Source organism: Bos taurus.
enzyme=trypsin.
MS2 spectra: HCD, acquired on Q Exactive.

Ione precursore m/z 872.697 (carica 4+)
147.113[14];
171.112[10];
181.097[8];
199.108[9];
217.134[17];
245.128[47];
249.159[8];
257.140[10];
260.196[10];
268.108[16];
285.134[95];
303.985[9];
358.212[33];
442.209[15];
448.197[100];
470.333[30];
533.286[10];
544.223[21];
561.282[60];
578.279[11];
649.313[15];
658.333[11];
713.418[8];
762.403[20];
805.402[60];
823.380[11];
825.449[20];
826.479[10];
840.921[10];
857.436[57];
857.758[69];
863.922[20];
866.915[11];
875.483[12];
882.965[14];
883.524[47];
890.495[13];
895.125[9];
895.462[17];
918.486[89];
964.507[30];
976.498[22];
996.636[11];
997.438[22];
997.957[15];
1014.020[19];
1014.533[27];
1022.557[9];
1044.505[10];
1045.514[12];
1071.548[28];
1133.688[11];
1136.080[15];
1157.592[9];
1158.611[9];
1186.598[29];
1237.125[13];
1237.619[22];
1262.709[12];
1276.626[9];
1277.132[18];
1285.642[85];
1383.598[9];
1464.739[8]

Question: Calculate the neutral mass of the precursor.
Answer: The calculation (m/z − 1.00728) × 4 returns 3486.759 Da.

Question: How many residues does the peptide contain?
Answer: 29 residues.

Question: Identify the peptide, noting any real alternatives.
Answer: FHYLPFLPTTEDVYDC[+57.0215]KVEHLGLNEPLLK [almost certain, 99%]

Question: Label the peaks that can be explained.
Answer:
- y1, 147.113
- y2, 260.196
- y4, 470.333
- y6, 713.418
- y8, 883.524
- y11, 1262.709
- y14²⁺, 825.449
- y15²⁺, 882.965
- y16²⁺, 964.507
- y18²⁺, 1071.548
- y20²⁺, 1186.598
- y21²⁺, 1237.125
- y22²⁺, 1285.642
- y22³⁺, 857.436
- y23³⁺, 895.125
- y25³⁺, 976.498
- b2, 285.134
- b3, 448.197
- b4, 561.282
- b5, 658.333
- b6, 805.402
- b7, 918.486
- y22-H2O²⁺, 1276.626
- y22-NH3²⁺, 1277.132
- a2, 257.140
- a4, 533.286
- a7, 890.495
- LG internal, 171.112
- PT-H2O internal, 181.097
- PT internal, 199.108
- PF-CO internal, 217.134
- PF internal, 245.128
- LPF internal, 358.212
- PTTED internal, 544.223
- y23³⁺ M+1, 895.462
- y21²⁺ M+1, 1237.619

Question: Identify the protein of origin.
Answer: Major histocompatibility complex, class II, DR alpha (BOLA-DRA, F6QPB9), residues 190 to 218 (shared; other genes: 1).

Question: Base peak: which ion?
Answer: Identity of m/z 448.197: b3 - the first 3 residues (FHY), charge 1+.

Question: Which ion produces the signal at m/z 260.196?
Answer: The signal at m/z 260.196 is annotated y2: the last 2 residues (LK), charge 1+.